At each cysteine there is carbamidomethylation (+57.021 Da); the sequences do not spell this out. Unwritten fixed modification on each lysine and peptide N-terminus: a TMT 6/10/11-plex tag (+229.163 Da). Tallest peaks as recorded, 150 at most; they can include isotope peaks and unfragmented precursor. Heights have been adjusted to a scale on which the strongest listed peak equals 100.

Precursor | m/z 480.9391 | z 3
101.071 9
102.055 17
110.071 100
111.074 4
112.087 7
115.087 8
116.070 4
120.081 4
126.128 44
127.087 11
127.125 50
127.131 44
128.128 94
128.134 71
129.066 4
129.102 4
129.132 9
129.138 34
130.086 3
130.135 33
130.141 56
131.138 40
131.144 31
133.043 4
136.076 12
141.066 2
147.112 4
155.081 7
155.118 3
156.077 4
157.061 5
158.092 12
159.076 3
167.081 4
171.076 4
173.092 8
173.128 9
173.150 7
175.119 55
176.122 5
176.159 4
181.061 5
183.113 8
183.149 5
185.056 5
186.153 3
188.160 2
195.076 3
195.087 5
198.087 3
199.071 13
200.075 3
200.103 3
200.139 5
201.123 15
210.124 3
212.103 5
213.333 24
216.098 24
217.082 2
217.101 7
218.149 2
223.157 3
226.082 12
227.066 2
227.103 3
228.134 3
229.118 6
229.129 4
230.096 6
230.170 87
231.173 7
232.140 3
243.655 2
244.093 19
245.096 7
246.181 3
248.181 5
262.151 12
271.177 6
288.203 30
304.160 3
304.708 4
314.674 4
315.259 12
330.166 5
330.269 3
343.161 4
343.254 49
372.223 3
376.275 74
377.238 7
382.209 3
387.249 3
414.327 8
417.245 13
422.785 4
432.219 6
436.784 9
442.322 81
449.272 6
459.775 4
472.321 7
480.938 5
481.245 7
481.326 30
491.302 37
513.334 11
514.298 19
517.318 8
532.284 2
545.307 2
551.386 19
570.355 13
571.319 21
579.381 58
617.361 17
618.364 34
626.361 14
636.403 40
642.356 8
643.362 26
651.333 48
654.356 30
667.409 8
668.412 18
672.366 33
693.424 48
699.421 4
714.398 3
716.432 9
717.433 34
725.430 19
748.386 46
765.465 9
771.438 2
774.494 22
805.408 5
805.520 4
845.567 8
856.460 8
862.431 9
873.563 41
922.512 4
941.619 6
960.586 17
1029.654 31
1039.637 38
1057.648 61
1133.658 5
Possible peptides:
1. LVHGGPCDK | near certain, 99%
PTMs: only the fixed ones
Formula: C57[13C]8H107N15[15N]2O17S
Share of listed intensity explained: 51%
Backbone bonds with an ion: 8 of 8
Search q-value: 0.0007
Taxon: Homo sapiens
Marked peaks:
- Imm-H, 110.07
- Imm-H 13C, 111.07
- reporter ion, 126.13
- reporter ion, 127.13
- reporter ion, 127.13
- reporter ion, 128.13
- reporter ion, 128.13
- reporter ion, 129.13
- reporter ion, 129.14
- reporter ion, 130.14
- reporter ion, 130.14
- reporter ion, 131.14
- reporter ion, 131.14
- Imm-C(cam), 133.04
- int(GGP), 212.10
- intact tag, 230.17
- intact tag 13C, 231.17
- a1+, 315.26
- b1+, 343.25
- y1+, 376.28
- a2+, 414.33
- b2+, 442.32
- prec+++, 480.94
- y2+, 491.30
- a3+, 551.39
- b3+, 579.38
- b4+, 636.40
- y3+, 651.33
- b5+, 693.42
- y4+, 748.39
- y5+, 805.41
- y6+, 862.43

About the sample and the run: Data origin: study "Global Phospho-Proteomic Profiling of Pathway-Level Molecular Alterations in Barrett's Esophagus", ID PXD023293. The analysed material came from Homo sapiens. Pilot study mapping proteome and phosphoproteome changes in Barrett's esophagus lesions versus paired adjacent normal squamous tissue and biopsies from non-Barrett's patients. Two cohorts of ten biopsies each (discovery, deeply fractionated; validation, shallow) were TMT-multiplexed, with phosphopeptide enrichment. Recorded for this sample: material: esophageal biopsy; multiplexed: Barrett's esophagus, paired adjacent normal and non-Barrett's control biopsies. Proteolytic enzyme: trypsin. The instrument in this experiment was Q Exactive HF-X. Fragment peaks have been charge-reduced to 1+ wherever their charge could be determined.